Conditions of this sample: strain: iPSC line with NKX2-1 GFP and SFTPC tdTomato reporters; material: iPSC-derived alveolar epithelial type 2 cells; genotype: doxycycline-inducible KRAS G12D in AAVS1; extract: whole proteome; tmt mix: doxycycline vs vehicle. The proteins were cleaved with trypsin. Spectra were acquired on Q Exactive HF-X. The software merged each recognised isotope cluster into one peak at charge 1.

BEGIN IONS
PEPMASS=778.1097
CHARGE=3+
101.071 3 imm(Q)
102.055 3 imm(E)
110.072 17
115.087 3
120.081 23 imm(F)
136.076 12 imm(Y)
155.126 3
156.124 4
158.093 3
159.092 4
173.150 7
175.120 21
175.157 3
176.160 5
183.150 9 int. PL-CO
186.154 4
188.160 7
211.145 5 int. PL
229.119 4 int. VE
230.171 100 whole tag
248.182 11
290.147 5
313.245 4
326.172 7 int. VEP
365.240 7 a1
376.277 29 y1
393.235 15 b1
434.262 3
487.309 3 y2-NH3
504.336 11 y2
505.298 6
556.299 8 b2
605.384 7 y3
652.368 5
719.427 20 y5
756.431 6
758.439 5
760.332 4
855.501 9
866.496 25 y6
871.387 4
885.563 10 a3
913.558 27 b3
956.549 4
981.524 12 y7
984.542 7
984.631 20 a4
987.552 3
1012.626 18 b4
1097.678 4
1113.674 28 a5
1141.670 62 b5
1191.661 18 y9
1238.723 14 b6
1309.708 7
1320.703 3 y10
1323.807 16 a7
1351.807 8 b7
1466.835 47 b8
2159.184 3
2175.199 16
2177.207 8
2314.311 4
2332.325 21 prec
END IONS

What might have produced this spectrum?
(+229.16)-YYK(+229.16)VEPLDFGGTQK(+229.16) (confidence 99%)